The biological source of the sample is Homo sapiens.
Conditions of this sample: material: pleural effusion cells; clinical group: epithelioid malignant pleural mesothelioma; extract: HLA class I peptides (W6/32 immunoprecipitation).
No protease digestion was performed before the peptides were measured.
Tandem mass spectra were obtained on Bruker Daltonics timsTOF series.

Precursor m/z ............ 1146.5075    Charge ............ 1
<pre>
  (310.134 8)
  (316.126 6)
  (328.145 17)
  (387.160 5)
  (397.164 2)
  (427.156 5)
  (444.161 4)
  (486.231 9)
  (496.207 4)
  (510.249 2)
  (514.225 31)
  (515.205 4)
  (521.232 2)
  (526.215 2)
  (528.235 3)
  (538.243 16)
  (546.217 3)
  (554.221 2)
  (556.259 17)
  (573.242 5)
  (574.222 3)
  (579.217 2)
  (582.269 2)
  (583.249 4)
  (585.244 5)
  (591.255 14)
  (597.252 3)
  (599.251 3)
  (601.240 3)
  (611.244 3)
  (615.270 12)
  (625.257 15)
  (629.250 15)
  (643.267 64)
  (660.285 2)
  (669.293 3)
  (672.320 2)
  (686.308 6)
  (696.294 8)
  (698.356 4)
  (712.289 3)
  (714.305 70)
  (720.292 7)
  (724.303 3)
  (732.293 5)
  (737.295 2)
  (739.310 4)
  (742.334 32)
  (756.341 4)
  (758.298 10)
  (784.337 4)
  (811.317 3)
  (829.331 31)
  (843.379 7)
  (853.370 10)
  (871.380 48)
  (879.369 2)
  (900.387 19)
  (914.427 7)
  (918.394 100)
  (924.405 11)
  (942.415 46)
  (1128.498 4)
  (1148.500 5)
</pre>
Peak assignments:
y4	591.26
y5	720.29
y7	918.39
b5	556.26
b6	742.33
b7	871.38
b8	942.42
y3-H2O	387.16
y4-H2O	573.24
y7-H2O	900.39
b5-H2O	538.24
b7-H2O	853.37
b8-H2O	924.41
a7	843.38
a8	914.43
precursor-H2O	1128.50
int PTE-H2O	310.13
int EW	316.13
int PTE	328.15
int PTEW	514.23
int TEWE	546.22
int PTEWE	643.27
int PTEWEA	714.31
Shortlist:
1. DIPTEWEAW: very high
Mods: none
Chemical formula: C54H71N11O17
Precursor error: -2.4 ppm
Backbone bonds with an ion: 6 of 8
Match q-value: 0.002
From protein: NADH dehydrogenase [ubiquinone] 1 alpha subcomplex assembly factor 2 (NDUFAF2, Q8N183)
Location: 66-74
Taxon: Homo sapiens
Precursor neutral mass: 1145.500 Da